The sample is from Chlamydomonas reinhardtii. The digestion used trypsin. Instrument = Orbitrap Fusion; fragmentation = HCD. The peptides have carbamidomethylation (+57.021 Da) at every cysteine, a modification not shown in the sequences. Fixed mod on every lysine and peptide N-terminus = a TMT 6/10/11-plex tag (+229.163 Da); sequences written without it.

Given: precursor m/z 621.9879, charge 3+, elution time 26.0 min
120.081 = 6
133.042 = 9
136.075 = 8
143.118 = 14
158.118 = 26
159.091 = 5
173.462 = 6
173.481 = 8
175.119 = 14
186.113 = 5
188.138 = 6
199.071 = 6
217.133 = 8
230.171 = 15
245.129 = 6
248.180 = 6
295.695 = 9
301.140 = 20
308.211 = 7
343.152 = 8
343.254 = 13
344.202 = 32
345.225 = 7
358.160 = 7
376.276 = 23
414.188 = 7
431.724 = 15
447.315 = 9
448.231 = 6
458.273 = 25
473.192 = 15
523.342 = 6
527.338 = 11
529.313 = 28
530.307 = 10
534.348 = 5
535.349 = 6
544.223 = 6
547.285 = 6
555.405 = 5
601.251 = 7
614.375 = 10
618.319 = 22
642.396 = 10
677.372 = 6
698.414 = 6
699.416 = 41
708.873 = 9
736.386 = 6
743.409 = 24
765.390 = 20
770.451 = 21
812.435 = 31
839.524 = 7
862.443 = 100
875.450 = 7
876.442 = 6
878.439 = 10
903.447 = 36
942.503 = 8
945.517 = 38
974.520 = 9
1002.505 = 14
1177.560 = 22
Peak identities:
175.119 → y1
345.225 → y3
547.285 → y5
618.319 → y6
765.390 → y7
862.443 → y8
431.724 → y8^2
343.254 → b1
527.338 → b3
614.375 → b4
743.409 → b5
903.447 → b6
1002.505 → b7
875.450 → a6
974.520 → a7
120.081 → F immonium
133.042 → C(cam) immonium
230.171 → tag ion
Candidates:
1. LPSSECVPFASDVAR: 0.99
Molecular formula: C78[13C]4H131N20[15N]O26S; Calculated mass: 1862.9399 Da; Precursor error: +1.0 ppm; Matched intensity: 37%; Bonds covered: 11 of 14; From protein: SRCR domain-containing protein (CHLRE_04g219050v5, A0A2K3DU40); Residues: 1898-1912; Taxon: Chlamydomonas reinhardtii